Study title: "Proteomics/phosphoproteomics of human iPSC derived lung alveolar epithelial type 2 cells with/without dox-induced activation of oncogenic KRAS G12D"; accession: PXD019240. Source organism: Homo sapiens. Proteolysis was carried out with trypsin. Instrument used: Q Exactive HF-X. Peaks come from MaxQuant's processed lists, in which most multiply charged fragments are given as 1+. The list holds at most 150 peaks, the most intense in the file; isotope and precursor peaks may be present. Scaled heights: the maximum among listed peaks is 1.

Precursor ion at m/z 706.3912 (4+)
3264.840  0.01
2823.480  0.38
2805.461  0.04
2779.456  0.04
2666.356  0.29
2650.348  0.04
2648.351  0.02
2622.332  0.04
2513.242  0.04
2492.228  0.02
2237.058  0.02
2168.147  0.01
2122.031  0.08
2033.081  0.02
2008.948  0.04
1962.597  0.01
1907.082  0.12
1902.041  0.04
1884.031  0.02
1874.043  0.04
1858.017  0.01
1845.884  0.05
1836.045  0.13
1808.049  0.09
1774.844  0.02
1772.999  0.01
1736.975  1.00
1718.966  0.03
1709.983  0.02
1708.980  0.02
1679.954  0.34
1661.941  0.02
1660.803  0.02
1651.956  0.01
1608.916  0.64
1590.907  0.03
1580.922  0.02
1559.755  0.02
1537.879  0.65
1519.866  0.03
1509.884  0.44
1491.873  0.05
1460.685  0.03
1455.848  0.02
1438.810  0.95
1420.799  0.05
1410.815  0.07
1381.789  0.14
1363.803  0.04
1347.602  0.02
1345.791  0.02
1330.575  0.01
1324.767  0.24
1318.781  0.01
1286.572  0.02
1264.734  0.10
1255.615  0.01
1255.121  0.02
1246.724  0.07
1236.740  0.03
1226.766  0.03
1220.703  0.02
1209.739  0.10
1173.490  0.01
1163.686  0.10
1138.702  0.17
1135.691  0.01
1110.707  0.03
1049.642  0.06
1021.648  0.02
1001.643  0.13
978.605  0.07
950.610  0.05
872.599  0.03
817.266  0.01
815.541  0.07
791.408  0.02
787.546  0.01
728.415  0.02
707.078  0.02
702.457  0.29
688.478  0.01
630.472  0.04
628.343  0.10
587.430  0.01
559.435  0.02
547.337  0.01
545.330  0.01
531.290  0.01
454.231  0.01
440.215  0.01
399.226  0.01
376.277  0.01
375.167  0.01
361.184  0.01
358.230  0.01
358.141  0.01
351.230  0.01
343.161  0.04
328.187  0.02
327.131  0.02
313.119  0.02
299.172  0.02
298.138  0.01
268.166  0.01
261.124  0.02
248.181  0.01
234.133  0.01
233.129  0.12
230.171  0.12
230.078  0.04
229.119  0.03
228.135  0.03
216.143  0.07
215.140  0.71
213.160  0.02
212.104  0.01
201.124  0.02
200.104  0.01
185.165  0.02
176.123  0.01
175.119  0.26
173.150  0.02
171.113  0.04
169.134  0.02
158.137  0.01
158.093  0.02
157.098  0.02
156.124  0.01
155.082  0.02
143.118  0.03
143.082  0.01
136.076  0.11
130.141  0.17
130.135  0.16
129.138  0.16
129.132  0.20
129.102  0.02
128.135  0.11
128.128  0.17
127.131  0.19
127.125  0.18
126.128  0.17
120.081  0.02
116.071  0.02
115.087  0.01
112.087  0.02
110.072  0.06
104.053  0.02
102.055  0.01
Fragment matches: 215.140 [y2]; 688.478 [b2]; 872.599 [b4]; 1001.643 [b5]; 1138.702 [b6]; 1209.739 [b7]; 1324.767 [b8]; 1381.789 [b9]; 1438.810 [b10]; 1537.879 [b11]; 1608.916 [b12]; 1679.954 [b13]; 1736.975 [b14]; 1836.045 [b15]; 1907.082 [b16]; 1420.799 [b10-H2O]; 1519.866 [b11-H2O]; 1590.907 [b12-H2O]; 1661.941 [b13-H2O]; 1718.966 [b14-H2O]; 1110.707 [a6]; 1410.815 [a10]; 1509.884 [a11]; 1580.922 [a12]; 1651.956 [a13]; 1708.980 [a14]; 1808.049 [a15]; 115.087 [internal AA-CO]; 129.102 [internal GV-CO]; 143.082 [internal AA]; 143.118 [internal VA-CO]; 157.098 [internal GV]; 171.113 [internal VA]; 185.165 [internal VL-CO]; 200.104 [internal AAG]; 201.124 [internal LD-CO]; 212.104 [internal NP]; 213.160 [internal VL]; 228.135 [internal GVA]; 229.119 [internal LD]; 230.078 [internal DN]; 233.129 [internal PY-CO]; 261.124 [internal PY]; 299.172 [internal GVAA]; 327.131 [internal DNP]; 328.187 [internal VLD]; 343.161 [internal LDN]; 375.167 [internal NPY]; 399.226 [internal AVLD]; 440.215 [internal LDNP]; 102.055 [E immonium]; 110.072 [H immonium]; 136.076 [Y immonium]; 230.171 [intact tag]; 126.128 [reporter]; 127.125 [reporter]; 127.131 [reporter]; 128.128 [reporter]; 128.135 [reporter]; 129.132 [reporter]; 129.138 [reporter]; 130.135 [reporter]; 130.141 [reporter]; 216.143 [y2 M+1]; 234.133 [internal PY-CO M+1]; 1709.983 [a14 M+1]
Candidate peptides:
* [TMT6plex]-TK[TMT6plex]AIEHADGGVAAGVAVLDNPYPV (prob. 99%)
Calculated mass: 2821.5380 Da; Mass error: -0.8 ppm; Matched intensity: 72%; Protein: Glutathione synthetase (GSS, P48637); Observed mass: 2821.536 Da